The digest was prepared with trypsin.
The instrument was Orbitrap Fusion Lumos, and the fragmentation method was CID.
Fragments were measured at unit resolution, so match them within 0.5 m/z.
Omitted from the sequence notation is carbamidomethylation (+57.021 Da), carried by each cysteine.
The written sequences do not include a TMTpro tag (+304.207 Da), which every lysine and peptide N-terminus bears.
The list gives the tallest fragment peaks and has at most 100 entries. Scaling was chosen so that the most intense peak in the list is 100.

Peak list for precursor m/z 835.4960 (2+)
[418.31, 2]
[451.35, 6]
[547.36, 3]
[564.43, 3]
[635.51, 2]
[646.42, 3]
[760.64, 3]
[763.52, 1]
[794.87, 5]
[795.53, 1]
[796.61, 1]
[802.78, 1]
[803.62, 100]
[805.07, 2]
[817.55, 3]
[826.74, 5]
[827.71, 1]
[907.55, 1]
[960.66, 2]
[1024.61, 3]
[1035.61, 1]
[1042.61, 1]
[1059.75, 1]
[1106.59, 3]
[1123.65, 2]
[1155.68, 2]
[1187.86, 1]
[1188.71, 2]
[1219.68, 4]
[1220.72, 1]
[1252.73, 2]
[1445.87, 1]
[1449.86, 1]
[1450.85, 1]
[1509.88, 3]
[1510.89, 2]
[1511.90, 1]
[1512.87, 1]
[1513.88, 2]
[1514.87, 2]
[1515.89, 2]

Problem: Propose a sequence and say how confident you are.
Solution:
  LEVNM[Oxidation]QALK (99%)

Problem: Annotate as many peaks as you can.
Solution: 418.31 (b1) | 451.35 (y1) | 564.43 (y2) | 635.51 (y3) | 646.42 (b3) | 760.64 (b4) | 826.74 (p-H2O^2) | 907.55 (b5) | 1024.61 (y6) | 1035.61 (b6) | 1219.68 (b8) | 1220.72 (b8 isotope) | 1252.73 (y8)

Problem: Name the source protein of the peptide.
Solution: Myosin-11 (Fragments) (Myh11, Q63862), residues 920 to 928.

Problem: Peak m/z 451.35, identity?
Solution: m/z 451.35 is identified as y1, representing the last residue (K), charge 1+.